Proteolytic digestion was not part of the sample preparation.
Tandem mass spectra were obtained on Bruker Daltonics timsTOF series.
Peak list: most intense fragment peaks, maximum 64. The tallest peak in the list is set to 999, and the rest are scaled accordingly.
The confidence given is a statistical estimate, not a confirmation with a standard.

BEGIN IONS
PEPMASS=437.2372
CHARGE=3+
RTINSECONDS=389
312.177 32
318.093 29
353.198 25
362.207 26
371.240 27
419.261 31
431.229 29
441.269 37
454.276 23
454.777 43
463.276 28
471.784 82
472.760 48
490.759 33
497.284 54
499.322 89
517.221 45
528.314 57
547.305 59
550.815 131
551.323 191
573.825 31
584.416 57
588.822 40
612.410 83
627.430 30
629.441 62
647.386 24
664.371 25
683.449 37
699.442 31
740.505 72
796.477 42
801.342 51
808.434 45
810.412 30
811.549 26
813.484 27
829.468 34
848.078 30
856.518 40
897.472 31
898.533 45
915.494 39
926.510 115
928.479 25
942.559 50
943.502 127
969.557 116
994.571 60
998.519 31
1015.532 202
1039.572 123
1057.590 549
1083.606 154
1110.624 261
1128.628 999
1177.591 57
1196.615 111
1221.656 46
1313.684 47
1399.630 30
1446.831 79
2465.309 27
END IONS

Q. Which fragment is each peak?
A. 318.093 internal DSD, 371.240 b(3), 419.261 b(7)-H2O^2+, 431.229 precursor-H2O^3+, 463.276 b(8)-NH3^2+, 471.784 b(8)^2+, 499.322 b(4), 584.416 a(5), 612.410 b(5), 740.505 b(6), 942.559 b(8), 1039.572 b(9)-H2O, 1057.590 b(9), 1110.624 b(10)-H2O, 1128.628 b(10), 1196.615 y(10)

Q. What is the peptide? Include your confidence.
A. ITRKIKDSDAY
Certainty: very high
Other contenders: none close

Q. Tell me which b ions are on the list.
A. b3, b4, b5, b6, b8, b9 and b10.